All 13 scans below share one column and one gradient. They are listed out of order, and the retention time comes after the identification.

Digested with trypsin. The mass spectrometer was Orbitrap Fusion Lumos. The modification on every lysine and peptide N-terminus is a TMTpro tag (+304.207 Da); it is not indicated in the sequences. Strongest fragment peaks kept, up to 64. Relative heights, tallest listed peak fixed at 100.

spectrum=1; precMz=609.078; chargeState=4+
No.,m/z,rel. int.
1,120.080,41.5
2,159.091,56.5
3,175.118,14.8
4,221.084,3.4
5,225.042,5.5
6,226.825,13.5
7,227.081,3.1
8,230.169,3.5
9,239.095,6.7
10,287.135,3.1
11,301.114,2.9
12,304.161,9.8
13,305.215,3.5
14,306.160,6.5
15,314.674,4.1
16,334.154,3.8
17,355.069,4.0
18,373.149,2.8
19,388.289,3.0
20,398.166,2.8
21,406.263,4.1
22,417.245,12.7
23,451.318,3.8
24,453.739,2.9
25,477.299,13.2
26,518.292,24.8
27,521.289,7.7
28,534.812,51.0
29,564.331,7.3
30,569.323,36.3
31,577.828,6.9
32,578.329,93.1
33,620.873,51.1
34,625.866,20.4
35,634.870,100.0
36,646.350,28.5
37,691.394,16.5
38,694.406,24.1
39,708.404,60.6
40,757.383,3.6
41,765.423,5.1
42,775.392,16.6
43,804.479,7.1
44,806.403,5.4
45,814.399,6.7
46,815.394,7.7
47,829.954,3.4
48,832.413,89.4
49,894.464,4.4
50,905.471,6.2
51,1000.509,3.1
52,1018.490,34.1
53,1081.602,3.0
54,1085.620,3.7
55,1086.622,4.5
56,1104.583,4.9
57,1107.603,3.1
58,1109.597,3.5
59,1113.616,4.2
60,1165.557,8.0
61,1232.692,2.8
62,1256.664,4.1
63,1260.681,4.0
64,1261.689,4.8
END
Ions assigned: 175.118 = y(1) +R | 304.161 = y(2) +E | 417.245 = y(3) +I | 518.292 = y(4) +T | 646.350 = y(5) +Q | 775.392 = y(6) +E | 832.413 = y(7) +G | 1018.490 = y(8) +W | 1165.557 = y(9) +F | 406.263 = b(1) +T | 521.289 = b(2) +D | 477.299 = b(3)^2 +K | 534.812 = b(4)^2 +D | 578.329 = b(5)^2 +S | 634.870 = b(6)^2 +L | 708.404 = b(7)^2 +F | 829.954 = b(9)^2 +WG | 287.135 = y(2)-NH3 | 314.674 = y(5)-H2O^2 | 757.383 = y(6)-H2O | 814.399 = y(7)-H2O | 815.394 = y(7)-NH3 | 569.323 = b(5)-H2O^2 | 625.866 = b(6)-H2O^2 | 1000.509 = b(12)-NH3^2 | 306.160 = int(FW-CO) | 334.154 = int(FW) | 373.149 = int(WGE) | 120.080 = imm. F | 159.091 = imm. W | 305.215 = intact tag
Candidate sequences:
- TDKDSLFWGEQTIER, very high
tR = 71.0 min

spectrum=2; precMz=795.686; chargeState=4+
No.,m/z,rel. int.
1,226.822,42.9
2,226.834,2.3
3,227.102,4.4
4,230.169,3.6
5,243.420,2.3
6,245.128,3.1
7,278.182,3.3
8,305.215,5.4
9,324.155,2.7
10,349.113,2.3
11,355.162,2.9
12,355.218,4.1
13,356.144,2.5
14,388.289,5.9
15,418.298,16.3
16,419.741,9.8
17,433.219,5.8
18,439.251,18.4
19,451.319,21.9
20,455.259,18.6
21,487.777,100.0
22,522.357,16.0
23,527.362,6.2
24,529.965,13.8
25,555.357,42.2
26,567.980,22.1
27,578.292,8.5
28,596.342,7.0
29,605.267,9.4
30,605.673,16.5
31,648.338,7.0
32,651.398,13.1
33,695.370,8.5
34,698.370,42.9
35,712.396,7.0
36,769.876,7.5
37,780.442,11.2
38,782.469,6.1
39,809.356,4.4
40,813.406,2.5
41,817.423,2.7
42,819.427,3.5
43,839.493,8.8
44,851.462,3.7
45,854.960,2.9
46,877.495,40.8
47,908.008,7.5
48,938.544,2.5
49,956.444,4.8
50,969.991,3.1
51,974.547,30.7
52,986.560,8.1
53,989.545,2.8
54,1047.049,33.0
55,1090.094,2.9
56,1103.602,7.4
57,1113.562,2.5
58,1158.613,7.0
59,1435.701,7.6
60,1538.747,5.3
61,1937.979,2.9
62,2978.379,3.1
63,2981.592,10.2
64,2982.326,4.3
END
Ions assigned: 451.319 = y(1) +K | 522.357 = y(2) +A | 651.398 = y(3) +E | 780.442 = y(4) +E | 877.495 = y(5) +P | 439.251 = y(5)^2 | 974.547 = y(6) +P | 487.777 = y(6)^2 | 418.298 = b(1) +I | 555.357 = b(2) +H | 278.182 = b(2)^2 | 355.218 = b(4)^2 +PG | 419.741 = b(5)^2 +E | 455.259 = b(6)^2 +A | 578.292 = b(8)^2 +MD | 529.965 = b(9)^3 +K | 851.462 = b(10)^2 +N | 567.980 = b(10)^3 | 908.008 = b(11)^2 +L | 605.673 = b(11)^3 | 989.545 = b(12)^2 +Y | 1047.049 = b(13)^2 +D | 698.370 = b(13)^3 | 1103.602 = b(14)^2 +L | 527.362 = a(2) | 227.102 = int(PE) | 324.155 = int(PPE) | 355.162 = int(PGEA) | 356.144 = int(PEE) | 305.215 = intact tag
Candidate sequences:
- IHPGEAMDKNLYDLPPEEAK, very high
tR = 66.6 min

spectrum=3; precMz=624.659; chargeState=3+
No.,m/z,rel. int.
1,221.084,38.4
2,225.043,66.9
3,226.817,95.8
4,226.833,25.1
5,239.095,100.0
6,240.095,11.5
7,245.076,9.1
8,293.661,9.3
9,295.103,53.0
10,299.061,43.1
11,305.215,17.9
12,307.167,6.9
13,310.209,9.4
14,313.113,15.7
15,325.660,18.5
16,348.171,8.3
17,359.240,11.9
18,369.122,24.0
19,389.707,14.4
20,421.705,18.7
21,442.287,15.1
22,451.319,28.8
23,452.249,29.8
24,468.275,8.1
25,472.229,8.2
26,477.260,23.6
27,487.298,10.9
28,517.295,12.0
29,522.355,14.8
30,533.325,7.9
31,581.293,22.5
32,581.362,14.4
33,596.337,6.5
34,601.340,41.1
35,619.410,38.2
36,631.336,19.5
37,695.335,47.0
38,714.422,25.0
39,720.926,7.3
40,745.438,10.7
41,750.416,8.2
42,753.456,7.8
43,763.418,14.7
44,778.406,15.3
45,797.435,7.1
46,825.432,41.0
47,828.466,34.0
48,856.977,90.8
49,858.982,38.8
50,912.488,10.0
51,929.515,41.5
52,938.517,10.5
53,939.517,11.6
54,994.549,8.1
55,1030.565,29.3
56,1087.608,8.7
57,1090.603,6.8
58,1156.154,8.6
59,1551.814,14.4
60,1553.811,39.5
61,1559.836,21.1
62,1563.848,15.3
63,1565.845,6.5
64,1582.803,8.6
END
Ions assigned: 359.240 = y(3) +LAR | 487.298 = y(4) +Q | 601.340 = y(5) +N | 714.422 = y(6) +L | 828.466 = y(7) +N | 929.515 = y(8) +T | 1030.565 = y(9) +T | 452.249 = b(1) +M(+15.99) | 581.293 = b(2) +E | 695.335 = b(3) +N | 912.488 = y(8)-NH3 | 517.295 = b(2)-CH4SO | 631.336 = b(3)-CH4SO | 778.406 = b(4)-CH4SO | 305.215 = intact tag
Candidate sequences:
- M(+15.99)ENFTTNLNQLAR, very high
tR = 64.3 min

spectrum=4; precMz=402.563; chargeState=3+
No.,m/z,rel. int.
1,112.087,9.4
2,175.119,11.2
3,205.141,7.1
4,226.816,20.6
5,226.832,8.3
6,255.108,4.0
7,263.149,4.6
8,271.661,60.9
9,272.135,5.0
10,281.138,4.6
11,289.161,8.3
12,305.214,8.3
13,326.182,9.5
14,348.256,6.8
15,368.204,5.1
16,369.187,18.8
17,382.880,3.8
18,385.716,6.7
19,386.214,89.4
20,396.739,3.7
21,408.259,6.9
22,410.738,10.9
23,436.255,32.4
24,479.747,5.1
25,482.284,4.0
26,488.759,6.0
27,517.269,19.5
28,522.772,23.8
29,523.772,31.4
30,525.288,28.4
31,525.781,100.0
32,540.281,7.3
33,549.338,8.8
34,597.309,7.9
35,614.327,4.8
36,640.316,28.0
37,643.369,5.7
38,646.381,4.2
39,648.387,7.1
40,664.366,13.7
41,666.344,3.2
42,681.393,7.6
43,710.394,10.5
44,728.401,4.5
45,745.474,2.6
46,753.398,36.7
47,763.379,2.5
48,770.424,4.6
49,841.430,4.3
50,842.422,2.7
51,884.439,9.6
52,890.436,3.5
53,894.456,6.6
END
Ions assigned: 175.119 = y(1) +R | 289.161 = y(3) +GG | 386.214 = y(4) +P | 271.661 = y(5)^2 +R | 770.424 = y(7) +ID | 385.716 = y(7)^2 | 436.255 = b(1) +M | 549.338 = b(2) +I | 664.366 = b(3) +D | 410.738 = b(4)^2 +R | 272.135 = y(3)-NH3 | 368.204 = y(4)-H2O | 369.187 = y(4)-NH3 | 525.288 = y(5)-NH3 | 263.149 = y(5)-NH3^2 | 640.316 = y(6)-NH3 | 753.398 = y(7)-NH3 | 408.259 = a(1) | 112.087 = imm. R-NH3 | 305.214 = intact tag
Candidate sequences:
- MIDRPGGR, very high
tR = 34.8 min

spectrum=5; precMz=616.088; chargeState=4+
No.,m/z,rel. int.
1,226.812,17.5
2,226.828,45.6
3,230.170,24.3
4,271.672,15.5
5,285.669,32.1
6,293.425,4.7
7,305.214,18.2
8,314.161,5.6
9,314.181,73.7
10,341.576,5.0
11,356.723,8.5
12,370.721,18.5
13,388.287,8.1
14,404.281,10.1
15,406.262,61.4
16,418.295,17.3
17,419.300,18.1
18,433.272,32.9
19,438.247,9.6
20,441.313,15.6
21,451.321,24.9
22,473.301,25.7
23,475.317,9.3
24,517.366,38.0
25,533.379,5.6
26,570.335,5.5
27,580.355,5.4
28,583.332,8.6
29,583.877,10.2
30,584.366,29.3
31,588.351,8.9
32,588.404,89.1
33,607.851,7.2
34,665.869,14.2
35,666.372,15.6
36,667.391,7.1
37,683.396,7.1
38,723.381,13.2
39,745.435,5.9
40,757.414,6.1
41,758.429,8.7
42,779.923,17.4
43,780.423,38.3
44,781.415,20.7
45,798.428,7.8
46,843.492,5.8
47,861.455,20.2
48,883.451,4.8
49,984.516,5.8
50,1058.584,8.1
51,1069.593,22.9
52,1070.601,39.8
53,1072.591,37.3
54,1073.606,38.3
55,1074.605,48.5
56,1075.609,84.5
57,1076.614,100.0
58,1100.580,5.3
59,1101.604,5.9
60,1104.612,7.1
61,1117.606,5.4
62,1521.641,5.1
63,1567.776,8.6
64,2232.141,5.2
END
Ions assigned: 451.321 = y(1) +K | 580.355 = y(2) +E | 667.391 = y(3) +S | 1117.606 = y(8) | 665.869 = y(10)^2 +GR | 723.381 = y(11)^2 +D | 779.923 = y(12)^2 +I | 861.455 = y(13)^2 +Y | 433.272 = b(1) +Q | 570.335 = b(2) +H | 285.669 = b(2)^2 | 314.181 = b(3)^2 +G | 370.721 = b(4)^2 +L | 798.428 = b(12)^2 | 1100.580 = y(8)-NH3 | 305.214 = intact tag | 666.372 = y(10)^2+i
Candidate sequences:
- QHGLYIDGRPGPAQSEK, high
tR = 45.6 min

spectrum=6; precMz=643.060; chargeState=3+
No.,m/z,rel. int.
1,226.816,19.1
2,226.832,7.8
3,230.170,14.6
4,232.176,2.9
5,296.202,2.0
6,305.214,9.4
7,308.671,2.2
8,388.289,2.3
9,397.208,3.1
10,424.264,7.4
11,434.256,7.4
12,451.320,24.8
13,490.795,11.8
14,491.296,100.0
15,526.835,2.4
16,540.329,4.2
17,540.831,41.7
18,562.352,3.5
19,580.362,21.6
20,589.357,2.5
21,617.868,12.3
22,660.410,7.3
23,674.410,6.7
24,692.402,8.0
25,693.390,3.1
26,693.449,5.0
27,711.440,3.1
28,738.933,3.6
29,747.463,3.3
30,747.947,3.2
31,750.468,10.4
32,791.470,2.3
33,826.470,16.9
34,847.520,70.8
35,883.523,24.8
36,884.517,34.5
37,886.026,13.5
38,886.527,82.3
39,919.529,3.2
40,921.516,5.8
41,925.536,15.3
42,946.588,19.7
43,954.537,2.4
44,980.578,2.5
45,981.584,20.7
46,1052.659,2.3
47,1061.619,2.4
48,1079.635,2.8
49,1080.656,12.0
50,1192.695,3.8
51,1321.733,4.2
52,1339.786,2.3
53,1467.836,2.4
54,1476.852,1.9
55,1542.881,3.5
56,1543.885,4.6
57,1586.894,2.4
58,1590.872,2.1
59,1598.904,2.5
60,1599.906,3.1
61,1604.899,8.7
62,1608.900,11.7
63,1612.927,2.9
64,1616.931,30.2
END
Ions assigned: 451.320 = y(1) +K | 580.362 = y(2) +E | 693.449 = y(3) +I | 750.468 = y(4) +G | 847.520 = y(5) +P | 424.264 = y(5)^2 | 946.588 = y(6) +V | 1061.619 = y(7) +D | 747.463 = y(8)^2 +K | 434.256 = b(1) +E | 981.584 = b(3) +KD | 491.296 = b(3)^2 | 1080.656 = b(4) +V | 540.831 = b(4)^2 | 589.357 = b(5)^2 +P | 617.868 = b(6)^2 +G | 674.410 = b(7)^2 +I | 1476.852 = b(8) +E | 738.933 = b(8)^2 | 562.352 = y(2)-H2O | 1052.659 = a(4) | 397.208 = int(PGIE) | 305.214 = intact tag
Candidate sequences:
- EKDVPGIEK, very high
tR = 54.2 min

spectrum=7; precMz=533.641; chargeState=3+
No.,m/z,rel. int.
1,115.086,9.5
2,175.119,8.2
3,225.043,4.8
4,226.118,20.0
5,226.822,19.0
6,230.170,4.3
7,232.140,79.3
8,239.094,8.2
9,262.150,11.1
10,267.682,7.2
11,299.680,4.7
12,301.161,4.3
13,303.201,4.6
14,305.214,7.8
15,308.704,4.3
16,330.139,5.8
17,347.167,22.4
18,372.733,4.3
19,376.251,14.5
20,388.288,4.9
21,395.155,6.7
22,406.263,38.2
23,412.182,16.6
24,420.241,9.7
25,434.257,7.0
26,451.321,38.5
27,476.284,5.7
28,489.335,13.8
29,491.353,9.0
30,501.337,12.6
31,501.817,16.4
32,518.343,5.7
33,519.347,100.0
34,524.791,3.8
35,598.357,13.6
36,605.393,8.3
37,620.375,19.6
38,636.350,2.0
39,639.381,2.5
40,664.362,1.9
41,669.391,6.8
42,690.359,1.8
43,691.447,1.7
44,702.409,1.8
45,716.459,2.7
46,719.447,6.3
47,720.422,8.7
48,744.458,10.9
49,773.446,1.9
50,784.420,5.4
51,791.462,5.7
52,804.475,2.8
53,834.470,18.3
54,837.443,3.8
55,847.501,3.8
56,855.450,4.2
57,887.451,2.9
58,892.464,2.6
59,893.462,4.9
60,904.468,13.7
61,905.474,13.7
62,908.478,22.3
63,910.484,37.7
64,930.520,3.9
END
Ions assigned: 451.321 = y(1) +K | 598.357 = y(2) +M(+15.99) | 299.680 = y(2)^2 | 669.391 = y(3) +A | 784.420 = y(4) +D | 855.450 = y(5) +A | 406.263 = b(1) +T | 519.347 = b(2) +I | 744.458 = b(4) +PQ | 930.520 = b(6) +AD | 267.682 = y(2)-CH4SO^2 | 605.393 = y(3)-CH4SO | 720.422 = y(4)-CH4SO | 791.462 = y(5)-CH4SO | 837.443 = y(5)-H2O | 501.337 = b(2)-H2O | 491.353 = a(2) | 716.459 = a(4) | 412.182 = int(PQAD) | 305.214 = intact tag
Candidate sequences:
- TIPQADAM(+15.99)K, very high
tR = 47.2 min

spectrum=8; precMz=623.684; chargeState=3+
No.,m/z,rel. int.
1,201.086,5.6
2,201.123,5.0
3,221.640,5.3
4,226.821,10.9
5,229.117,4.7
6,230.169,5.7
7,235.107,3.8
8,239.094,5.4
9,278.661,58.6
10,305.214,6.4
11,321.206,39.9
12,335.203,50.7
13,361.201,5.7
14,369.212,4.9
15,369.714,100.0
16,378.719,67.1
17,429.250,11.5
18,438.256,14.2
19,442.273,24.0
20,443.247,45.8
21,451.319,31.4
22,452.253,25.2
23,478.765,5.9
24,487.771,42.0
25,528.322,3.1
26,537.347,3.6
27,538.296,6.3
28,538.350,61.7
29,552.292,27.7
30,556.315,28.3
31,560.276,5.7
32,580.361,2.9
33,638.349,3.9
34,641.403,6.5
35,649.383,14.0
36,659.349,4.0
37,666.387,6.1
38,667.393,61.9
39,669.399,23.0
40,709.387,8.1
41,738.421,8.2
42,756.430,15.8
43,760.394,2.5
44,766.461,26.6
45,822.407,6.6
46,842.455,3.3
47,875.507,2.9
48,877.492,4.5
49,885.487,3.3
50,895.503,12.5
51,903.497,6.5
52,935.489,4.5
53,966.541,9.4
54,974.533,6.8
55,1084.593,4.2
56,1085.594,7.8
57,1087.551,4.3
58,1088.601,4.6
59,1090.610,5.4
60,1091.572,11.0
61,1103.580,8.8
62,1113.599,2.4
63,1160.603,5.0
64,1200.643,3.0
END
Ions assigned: 451.319 = y(1) +K | 538.350 = y(2) +S | 667.393 = y(3) +E | 766.461 = y(4) +V | 895.503 = y(5) +E | 966.541 = y(6) +A | 1113.599 = y(7) +F | 1200.643 = y(8) +S | 442.273 = b(1) +H | 221.640 = b(1)^2 | 556.315 = b(2) +N | 278.661 = b(2)^2 | 669.399 = b(3) +I | 335.203 = b(3)^2 | 756.430 = b(4) +S | 378.719 = b(4)^2 | 903.497 = b(5) +F | 452.253 = b(5)^2 | 974.533 = b(6) +A | 487.771 = b(6)^2 | 1103.580 = b(7) +E | 552.292 = b(7)^2 | 649.383 = y(3)-H2O | 877.492 = y(5)-H2O | 738.421 = b(4)-H2O | 369.714 = b(4)-H2O^2 | 885.487 = b(5)-H2O | 443.247 = b(5)-H2O^2 | 478.765 = b(6)-H2O^2 | 528.322 = a(2) | 641.403 = a(3) | 875.507 = a(5) | 201.086 = int(AE) | 201.123 = int(IS) | 229.117 = int(EV) | 235.107 = int(SF) | 305.214 = intact tag
Candidate sequences:
- HNISFAEVESK, very high
tR = 57.0 min

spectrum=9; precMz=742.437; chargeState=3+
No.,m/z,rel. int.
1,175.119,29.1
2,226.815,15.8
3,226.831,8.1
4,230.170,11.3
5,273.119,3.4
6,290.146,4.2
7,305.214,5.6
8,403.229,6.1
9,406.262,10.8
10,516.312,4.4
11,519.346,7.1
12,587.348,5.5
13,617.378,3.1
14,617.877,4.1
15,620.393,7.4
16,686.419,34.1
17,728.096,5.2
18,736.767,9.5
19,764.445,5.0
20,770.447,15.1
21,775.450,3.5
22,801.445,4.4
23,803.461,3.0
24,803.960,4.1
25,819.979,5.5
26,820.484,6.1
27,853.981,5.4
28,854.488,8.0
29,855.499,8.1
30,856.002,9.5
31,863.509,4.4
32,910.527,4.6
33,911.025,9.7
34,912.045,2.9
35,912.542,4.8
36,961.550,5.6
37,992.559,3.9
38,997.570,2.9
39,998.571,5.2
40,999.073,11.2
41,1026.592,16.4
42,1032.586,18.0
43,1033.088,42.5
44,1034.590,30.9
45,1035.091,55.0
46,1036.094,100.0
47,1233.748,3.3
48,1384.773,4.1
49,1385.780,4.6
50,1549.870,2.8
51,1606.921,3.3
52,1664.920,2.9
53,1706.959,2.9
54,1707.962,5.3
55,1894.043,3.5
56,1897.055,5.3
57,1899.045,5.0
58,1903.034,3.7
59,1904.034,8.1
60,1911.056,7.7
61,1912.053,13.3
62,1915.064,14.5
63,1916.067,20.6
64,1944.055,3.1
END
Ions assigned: 175.119 = y(1) +R | 290.146 = y(2) +D | 403.229 = y(3) +I | 516.312 = y(4) +I | 587.348 = y(5) +A | 686.419 = y(6) +V | 801.445 = y(7) +D | 1233.748 = y(8) +K | 617.378 = y(8)^2 | 803.461 = y(12)^2 | 1706.959 = y(13) +T | 853.981 = y(13)^2 | 910.527 = y(14)^2 +I | 406.262 = b(1) +T | 519.346 = b(2) +I | 620.393 = b(3) +T | 764.445 = b(5) +GS | 863.509 = b(6) +V | 992.559 = b(7) +E | 770.447 = b(9)^2 +KD | 819.979 = b(10)^2 +V | 855.499 = b(11)^2 +A | 912.045 = b(12)^2 +I | 273.119 = y(2)-NH3 | 736.767 = precursor-NH3^3 | 305.214 = intact tag | 617.877 = y(8)^2+i | 803.960 = y(12)^2+i | 820.484 = b(10)^2+i | 854.488 = y(13)^2+i | 856.002 = b(11)^2+i | 911.025 = y(14)^2+i | 912.542 = b(12)^2+i | 1707.962 = y(13)+i
Candidate sequences:
- TITGSVEKDVAIIDR, very high
tR = 71.2 min

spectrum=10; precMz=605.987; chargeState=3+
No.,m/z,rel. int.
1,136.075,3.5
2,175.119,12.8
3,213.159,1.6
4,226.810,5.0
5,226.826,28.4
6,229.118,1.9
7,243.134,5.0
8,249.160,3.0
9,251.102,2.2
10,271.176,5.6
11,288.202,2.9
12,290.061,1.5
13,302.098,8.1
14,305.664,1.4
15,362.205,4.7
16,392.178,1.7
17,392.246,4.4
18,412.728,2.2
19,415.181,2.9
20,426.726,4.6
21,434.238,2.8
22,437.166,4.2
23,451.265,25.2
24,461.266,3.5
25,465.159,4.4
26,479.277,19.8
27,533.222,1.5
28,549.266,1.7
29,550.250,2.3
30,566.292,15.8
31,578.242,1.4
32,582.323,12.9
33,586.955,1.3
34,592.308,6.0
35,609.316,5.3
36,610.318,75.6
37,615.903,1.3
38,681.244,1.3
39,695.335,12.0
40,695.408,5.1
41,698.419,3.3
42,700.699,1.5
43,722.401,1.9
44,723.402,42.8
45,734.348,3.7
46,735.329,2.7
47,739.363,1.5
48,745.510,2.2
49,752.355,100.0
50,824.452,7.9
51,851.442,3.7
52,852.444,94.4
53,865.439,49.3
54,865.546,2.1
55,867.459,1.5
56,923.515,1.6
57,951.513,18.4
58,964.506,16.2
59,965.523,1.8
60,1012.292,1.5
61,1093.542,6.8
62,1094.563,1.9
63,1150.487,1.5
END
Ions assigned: 175.119 = y(1) +R | 288.202 = y(2) +I | 451.265 = y(3) +Y | 566.292 = y(4) +D | 695.335 = y(5) +E | 752.355 = y(6) +G | 865.439 = y(7) +L | 964.506 = y(8) +V | 1093.542 = y(9) +E | 392.246 = b(1) +S | 479.277 = b(2) +S | 610.318 = b(3) +M | 723.402 = b(4) +L | 852.444 = b(5) +E | 951.513 = b(6) +V | 271.176 = y(2)-NH3 | 434.238 = y(3)-NH3 | 549.266 = y(4)-NH3 | 734.348 = y(6)-H2O | 735.329 = y(6)-NH3 | 461.266 = b(2)-H2O | 592.308 = b(3)-H2O | 582.323 = a(3) | 695.408 = a(4) | 824.452 = a(5) | 923.515 = a(6) | 213.159 = int(VL) | 229.118 = int(EV) | 243.134 = int(LE) | 302.098 = int(GED) | 392.178 = int(DYI) | 415.181 = int(LGED) | 465.159 = int(GEDY) | 136.075 = imm. Y
Candidate sequences:
- SSMLEVLGEDYIR, very high
tR = 85.4 min

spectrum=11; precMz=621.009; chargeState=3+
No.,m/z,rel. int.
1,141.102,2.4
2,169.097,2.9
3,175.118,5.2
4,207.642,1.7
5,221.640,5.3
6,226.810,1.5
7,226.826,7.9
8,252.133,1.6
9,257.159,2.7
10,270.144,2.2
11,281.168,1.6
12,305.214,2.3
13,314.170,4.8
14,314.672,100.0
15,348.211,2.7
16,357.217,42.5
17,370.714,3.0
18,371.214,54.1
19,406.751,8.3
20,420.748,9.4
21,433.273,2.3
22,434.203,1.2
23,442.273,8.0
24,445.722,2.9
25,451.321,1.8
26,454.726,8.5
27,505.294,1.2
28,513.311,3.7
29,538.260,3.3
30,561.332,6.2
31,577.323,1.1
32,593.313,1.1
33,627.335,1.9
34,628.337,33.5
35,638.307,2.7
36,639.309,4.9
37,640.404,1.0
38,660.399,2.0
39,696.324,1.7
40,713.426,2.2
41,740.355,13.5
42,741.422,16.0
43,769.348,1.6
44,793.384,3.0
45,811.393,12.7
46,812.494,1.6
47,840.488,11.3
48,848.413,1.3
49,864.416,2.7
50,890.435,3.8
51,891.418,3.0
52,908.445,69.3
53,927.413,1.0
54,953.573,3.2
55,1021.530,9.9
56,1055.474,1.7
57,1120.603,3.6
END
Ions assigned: 175.118 = y(1) +R | 538.260 = y(4) +SFE | 639.309 = y(5) +T | 740.355 = y(6) +T | 811.393 = y(7) +A | 908.445 = y(8) +P | 454.726 = y(8)^2 | 1021.530 = y(9) +L | 1120.603 = y(10) +V | 442.273 = b(1) +H | 221.640 = b(1)^2 | 513.311 = b(2) +A | 257.159 = b(2)^2 | 628.337 = b(3) +D | 314.672 = b(3)^2 | 741.422 = b(4) +I | 371.214 = b(4)^2 | 840.488 = b(5) +V | 420.748 = b(5)^2 | 953.573 = b(6) +L | 561.332 = b(8)^2 +PA | 434.203 = y(3)-NH3 | 793.384 = y(7)-H2O | 890.435 = y(8)-H2O | 891.418 = y(8)-NH3 | 445.722 = y(8)-H2O^2 | 713.426 = a(4) | 812.494 = a(5) | 141.102 = int(PA-CO) | 169.097 = int(PA) | 252.133 = int(PAT-H2O) | 270.144 = int(PAT) | 305.214 = intact tag
Candidate sequences:
- HADIVLPATTSFER, very high
tR = 64.0 min

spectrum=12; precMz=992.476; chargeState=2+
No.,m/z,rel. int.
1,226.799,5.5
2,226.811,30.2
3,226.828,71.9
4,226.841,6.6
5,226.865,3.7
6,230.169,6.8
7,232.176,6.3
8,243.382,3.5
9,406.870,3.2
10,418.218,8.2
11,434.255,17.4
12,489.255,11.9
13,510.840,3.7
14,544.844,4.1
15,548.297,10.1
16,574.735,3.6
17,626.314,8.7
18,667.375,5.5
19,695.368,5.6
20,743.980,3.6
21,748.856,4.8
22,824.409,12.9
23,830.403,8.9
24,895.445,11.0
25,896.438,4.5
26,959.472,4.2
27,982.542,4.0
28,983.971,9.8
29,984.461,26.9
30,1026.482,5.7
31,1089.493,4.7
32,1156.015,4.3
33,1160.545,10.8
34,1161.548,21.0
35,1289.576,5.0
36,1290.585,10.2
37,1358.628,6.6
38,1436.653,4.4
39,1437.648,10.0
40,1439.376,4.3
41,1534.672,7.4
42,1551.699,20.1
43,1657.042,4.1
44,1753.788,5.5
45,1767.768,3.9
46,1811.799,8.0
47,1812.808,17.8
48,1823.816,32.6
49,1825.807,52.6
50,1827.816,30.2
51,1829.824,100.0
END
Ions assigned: 418.218 = y(3) +GWR | 489.255 = y(4) +A | 626.314 = y(5) +H | 830.403 = y(7) +GF | 1089.493 = y(9) +MQ | 1160.545 = y(10) +A | 1289.576 = y(11) +E | 1436.653 = y(12) +F | 434.255 = b(1) +E | 548.297 = b(2) +N | 695.368 = b(3) +F | 824.409 = b(4) +E | 895.445 = b(5) +A | 1026.482 = b(6) +M | 1358.628 = b(9) +QGF | 667.375 = a(3)
Candidate sequences:
- ENFEAMQGFHAGWR, very high
tR = 66.4 min

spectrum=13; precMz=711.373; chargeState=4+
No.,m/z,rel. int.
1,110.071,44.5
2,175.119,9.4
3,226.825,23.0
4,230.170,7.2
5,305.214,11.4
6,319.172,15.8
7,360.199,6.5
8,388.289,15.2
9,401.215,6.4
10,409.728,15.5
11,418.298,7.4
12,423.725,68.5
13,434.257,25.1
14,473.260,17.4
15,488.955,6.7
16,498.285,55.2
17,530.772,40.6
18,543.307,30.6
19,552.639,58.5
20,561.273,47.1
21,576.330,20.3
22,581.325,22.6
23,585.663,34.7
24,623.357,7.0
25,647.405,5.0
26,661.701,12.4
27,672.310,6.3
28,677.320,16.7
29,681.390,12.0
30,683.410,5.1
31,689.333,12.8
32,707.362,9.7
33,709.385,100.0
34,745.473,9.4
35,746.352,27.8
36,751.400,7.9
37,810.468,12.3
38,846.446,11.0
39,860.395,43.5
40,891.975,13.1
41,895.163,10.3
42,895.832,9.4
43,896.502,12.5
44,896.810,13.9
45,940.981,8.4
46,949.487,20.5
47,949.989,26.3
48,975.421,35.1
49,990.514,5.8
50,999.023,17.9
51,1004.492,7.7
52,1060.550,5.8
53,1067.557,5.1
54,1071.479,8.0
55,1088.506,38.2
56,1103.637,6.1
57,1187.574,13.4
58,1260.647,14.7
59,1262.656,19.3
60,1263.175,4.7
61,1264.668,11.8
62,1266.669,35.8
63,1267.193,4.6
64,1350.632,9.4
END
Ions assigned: 175.119 = y(1) +R | 360.199 = y(3) +GQ | 561.273 = y(6) +GGS | 689.333 = y(7) +Q | 746.352 = y(8) +G | 860.395 = y(9) +N | 975.421 = y(10) +D | 1088.506 = y(11) +L | 1187.574 = y(12) +V | 1350.632 = y(13) +Y | 891.975 = y(14)^2 +K | 949.487 = y(15)^2 +D | 999.023 = y(16)^2 +V | 1067.557 = y(17)^2 +H | 434.257 = b(1) +E | 581.325 = b(2) +F | 709.385 = b(3) +Q | 846.446 = b(4) +H | 423.725 = b(4)^2 | 473.260 = b(5)^2 +V | 530.772 = b(6)^2 +D | 498.285 = b(7)^3 +K | 552.639 = b(8)^3 +Y | 585.663 = b(9)^3 +V | 623.357 = b(10)^3 +L | 661.701 = b(11)^3 +D | 672.310 = y(7)-NH3 | 1071.479 = y(11)-NH3 | 940.981 = y(15)-NH3^2 | 990.514 = y(16)-NH3^2 | 681.390 = a(3) | 647.405 = int(VDK) | 810.468 = int(VDKY) | 110.071 = imm. H | 305.214 = intact tag | 949.989 = y(15)^2+i
Candidate sequences:
- EFQHVDKYVLDNGQGGSGQR, very high
tR = 56.6 min